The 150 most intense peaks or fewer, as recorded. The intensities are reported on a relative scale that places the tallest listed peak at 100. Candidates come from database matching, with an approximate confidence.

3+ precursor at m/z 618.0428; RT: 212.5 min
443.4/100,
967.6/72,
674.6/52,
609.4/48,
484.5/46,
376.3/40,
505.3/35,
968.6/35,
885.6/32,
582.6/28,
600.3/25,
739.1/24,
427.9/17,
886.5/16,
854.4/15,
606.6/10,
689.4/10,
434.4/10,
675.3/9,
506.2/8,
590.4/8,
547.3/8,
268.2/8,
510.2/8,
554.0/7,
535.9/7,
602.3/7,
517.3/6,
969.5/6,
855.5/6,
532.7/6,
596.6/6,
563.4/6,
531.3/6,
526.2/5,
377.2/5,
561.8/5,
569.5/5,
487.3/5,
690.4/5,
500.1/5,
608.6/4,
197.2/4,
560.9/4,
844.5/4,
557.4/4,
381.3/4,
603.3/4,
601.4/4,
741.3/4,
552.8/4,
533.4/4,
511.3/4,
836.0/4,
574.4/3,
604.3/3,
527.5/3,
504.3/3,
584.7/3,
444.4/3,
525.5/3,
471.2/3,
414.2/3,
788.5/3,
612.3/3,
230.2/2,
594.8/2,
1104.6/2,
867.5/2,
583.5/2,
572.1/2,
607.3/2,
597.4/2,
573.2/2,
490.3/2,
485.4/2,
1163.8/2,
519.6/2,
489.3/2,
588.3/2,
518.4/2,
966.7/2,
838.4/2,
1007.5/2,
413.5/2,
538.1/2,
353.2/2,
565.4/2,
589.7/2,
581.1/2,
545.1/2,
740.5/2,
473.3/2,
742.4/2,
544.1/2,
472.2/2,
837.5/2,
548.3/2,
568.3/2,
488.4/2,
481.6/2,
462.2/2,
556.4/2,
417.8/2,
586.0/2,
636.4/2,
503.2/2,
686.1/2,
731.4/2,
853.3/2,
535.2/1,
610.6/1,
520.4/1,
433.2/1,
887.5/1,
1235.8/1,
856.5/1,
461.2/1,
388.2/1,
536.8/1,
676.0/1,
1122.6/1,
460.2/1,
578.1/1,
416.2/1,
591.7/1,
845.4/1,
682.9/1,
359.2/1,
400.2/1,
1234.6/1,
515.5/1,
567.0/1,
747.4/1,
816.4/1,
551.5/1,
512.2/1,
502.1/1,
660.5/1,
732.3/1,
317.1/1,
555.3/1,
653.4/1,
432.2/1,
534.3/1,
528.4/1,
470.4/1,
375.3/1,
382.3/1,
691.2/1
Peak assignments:
- y1 +K[TMT6plex], 376.3
- y2 +E, 505.3
- y4 +AI, 689.4
- y5 +V, 788.5
- y6 +P, 885.6
- y6(2+), 443.4
- b6, 854.4
- b6(2+), 427.9
- b7 +I, 967.6
- b7(2+), 484.5
- b9 +PV, 1163.8
- b9(2+), 582.6
- b11(2+) +AI, 674.6
- b12(2+) +E, 739.1
- y2-H2O, 487.3
- y3-H2O, 600.3
- y6-H2O, 867.5
- y6-H2O(2+), 434.4
- y8-H2O(2+), 547.3
- y1 M+1, 377.2
- y2-H2O M+1, 488.4
- y2 M+1, 506.2
- y4 M+1, 690.4
- b6 M+1, 855.5
- y6 M+1, 886.5
- b7 M+1, 968.6
Likeliest peptide: [TMT6plex]-GIPEDIIPVAIEK[TMT6plex]
Match confidence: confident
Modified residues: a TMT 6/10/11-plex tag on the N-terminus and a TMT 6/10/11-plex tag on K13
Formula: C80[13C]8H148N16[15N]2O24
Calculated monoisotopic mass: 1851.1123 Da
Observed mass: 1851.107 Da

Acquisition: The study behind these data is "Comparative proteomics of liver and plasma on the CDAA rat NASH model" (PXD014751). Sample from Rattus norvegicus. The sample: strain: Han Wistar (RjHan:WI); time: 12 weeks on diet; diet: CDAA and CSAA animals mixed in one TMT plex. The protein sample was treated with trypsin for digestion. Mass spectrometer: Orbitrap Fusion Lumos. Fragmentation method: CID. Fragment masses are of low resolution, good to about 0.5 m/z.